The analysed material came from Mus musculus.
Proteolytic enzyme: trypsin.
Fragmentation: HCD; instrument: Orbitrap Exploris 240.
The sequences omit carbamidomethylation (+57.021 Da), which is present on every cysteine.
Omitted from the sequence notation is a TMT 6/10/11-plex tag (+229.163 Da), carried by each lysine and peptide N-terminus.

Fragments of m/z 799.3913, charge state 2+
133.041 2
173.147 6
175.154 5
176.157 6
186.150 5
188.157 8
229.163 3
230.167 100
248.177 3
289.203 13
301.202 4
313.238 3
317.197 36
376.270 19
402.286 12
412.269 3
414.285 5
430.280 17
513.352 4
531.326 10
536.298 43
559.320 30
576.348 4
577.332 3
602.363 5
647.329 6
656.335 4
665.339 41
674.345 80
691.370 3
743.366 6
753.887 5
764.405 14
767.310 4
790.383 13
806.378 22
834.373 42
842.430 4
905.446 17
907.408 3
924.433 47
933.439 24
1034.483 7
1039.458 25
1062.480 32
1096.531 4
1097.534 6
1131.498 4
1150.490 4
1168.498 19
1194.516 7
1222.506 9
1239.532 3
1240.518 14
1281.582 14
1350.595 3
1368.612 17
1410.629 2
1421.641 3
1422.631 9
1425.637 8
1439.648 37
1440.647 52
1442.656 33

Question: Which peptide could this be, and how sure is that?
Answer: SLEDCVECK
Match probability: 0.99

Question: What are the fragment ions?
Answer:
imm C(cam) 133.041
intact tag 230.167
a1 289.203
b1 317.197
y1 376.270
a2 402.286
b2-H2O 412.269
b2 430.280
a3 531.326
y2 536.298
b3 559.320
y3-H2O 647.329
b4-H2O 656.335
y3 665.339
b4 674.345
y4 764.405
p-H2O++ 790.383
a5 806.378
b5 834.373
a6 905.446
y5-NH3 907.408
y5 924.433
b6 933.439
a7 1034.483
y6 1039.458
b7 1062.480
y7-H2O 1150.490
y7 1168.498
a8 1194.516
b8 1222.506
y8 1281.582

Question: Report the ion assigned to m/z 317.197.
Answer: m/z 317.197 is due to b1, that is, the first residue (S), charge 1+.

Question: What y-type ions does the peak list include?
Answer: y1, y2, y3, y4, y5, y6, y7 and y8.

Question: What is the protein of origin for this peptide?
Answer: Rho GTPase-activating protein 35 (Arhgap35, Q91YM2), residues 82 to 90.